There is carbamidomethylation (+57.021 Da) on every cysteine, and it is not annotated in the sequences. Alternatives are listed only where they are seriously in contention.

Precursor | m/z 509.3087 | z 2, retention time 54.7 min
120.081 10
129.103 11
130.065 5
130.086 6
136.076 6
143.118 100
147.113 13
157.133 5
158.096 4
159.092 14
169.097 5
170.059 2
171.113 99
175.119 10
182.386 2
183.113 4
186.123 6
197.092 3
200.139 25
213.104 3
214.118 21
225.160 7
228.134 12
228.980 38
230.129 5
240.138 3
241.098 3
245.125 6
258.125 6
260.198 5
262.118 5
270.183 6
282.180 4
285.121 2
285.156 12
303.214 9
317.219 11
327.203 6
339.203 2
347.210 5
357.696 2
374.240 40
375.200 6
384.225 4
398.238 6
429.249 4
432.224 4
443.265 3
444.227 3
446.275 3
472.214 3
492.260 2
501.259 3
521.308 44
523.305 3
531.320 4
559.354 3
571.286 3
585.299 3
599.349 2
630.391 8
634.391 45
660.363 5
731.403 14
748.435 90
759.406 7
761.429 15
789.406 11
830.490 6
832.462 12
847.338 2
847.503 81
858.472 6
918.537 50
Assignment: VAVNLFGGLK (prob. 0.99)
Mass error: +1.0 ppm | Explained intensity: 73% | Cleavages seen: 9 of 9 | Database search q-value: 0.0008 | Stretches of unproven order: none
Labelled peaks: y(1)+ 147.113, y(2)+ 260.198, y(3)+ 317.219, y(4)+ 374.240, y(5)+ 521.308, y(6)+ 634.391, y(7)+ 748.435, y(8)+ 847.503, y(9)+ 918.537, b(2)+ 171.113, b(3)+ 270.183, b(4)+ 384.225, y(1)-H2O+ 129.103, y(1)-NH3+ 130.086, y(7)-NH3+ 731.403, a(2)+ 143.118, internal VN-CO 186.123, internal NL-CO 200.139, internal VN 214.118, internal NL 228.134, internal FGG 262.118, internal AVN 285.156, internal VNL 327.203, internal NLF 375.200, internal AVNL 398.238, internal NLFG 432.224, imm F 120.081

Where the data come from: The sample: organism: Metallosphaera javensis and Candidatus Micrarchaeota ARM-1; material: whole cells; treatment: co-culture with symbiont ARM-1. Enzymatic digestion was performed using trypsin. Run on Orbitrap Exploris 480, fragmented with HCD.